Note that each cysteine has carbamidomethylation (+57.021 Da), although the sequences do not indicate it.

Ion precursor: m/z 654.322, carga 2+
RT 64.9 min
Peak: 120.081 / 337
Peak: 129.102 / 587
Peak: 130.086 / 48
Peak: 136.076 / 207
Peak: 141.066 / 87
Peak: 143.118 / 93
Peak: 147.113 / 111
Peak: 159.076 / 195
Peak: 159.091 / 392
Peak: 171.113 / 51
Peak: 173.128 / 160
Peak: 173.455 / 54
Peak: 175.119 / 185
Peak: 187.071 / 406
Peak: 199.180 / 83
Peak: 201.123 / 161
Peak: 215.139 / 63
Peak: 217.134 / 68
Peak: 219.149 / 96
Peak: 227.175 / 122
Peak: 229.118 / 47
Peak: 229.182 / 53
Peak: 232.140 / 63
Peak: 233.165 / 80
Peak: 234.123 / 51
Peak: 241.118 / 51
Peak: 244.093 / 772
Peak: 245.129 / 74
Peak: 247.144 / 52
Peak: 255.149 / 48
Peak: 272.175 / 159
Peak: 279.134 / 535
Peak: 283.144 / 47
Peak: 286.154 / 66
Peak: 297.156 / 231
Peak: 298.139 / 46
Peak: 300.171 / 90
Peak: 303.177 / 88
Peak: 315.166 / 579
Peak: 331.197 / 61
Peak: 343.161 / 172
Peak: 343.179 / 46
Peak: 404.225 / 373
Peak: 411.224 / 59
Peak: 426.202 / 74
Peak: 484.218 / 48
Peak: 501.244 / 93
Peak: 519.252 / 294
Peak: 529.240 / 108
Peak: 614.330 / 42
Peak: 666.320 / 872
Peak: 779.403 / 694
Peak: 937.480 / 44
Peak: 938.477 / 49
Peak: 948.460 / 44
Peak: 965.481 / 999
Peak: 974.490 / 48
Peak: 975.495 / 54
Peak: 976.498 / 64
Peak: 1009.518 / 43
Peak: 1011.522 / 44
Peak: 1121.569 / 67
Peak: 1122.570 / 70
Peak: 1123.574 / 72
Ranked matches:
1) GEGVWLFDTAGR [0.99]
Modifications: none | Calculated mass: 1306.6306 Da | Share of listed intensity explained: 65% | Cleavages seen: 10 of 11 | Precursor neutral mass: 1306.629 Da
Annotation: 175.12 -> y1+, 232.14 -> y2+, 303.18 -> y3+, 404.23 -> y4+, 519.25 -> y5+, 666.32 -> y6+, 779.40 -> y7+, 965.48 -> y8+, 1121.57 -> y10+, 187.07 -> b2+, 244.09 -> b3+, 343.16 -> b4+, 529.24 -> b5+, 286.15 -> y3-NH3+, 501.24 -> y5-H2O+, 948.46 -> y8-NH3+, 159.08 -> a2+, 315.17 -> a4+, 272.18 -> int(WL-CO), 300.17 -> int(WL), 343.18 -> int(GVW), 120.08 -> imm. F, 159.09 -> imm. W, 1122.57 -> y10+ 13C, 1123.57 -> y10+ 13C2

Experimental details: Protease: trypsin. Acquisition details: instrument Orbitrap Fusion, fragmentation HCD.